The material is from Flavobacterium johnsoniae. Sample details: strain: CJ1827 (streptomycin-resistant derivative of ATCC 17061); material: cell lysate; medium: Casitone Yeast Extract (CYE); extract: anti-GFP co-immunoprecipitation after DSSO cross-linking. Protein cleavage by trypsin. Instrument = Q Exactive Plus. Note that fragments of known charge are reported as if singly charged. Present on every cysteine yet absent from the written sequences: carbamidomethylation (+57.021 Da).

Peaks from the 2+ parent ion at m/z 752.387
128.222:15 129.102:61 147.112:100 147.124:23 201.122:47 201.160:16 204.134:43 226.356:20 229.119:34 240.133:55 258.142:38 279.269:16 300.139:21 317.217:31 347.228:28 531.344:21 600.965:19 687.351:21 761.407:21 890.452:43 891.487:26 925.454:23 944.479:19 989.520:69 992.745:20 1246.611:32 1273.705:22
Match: GSIEQVEQQSTLGK 99%
Theoretical neutral mass: 1502.7577 Da
From protein: 6-phosphogluconolactonase (SAMN05444388_105195, A0A1M5P155)
Protein positions: 301-314
Species: Flavobacterium johnsoniae
Marked peaks:
y1	147.11
y2	204.13
y3	317.22
y7	761.41
y8	890.45
y9	989.52
y11	1246.61
b3	258.14
y1-H2O	129.10
b3-H2O	240.13
internal SI	201.12
internal VE	229.12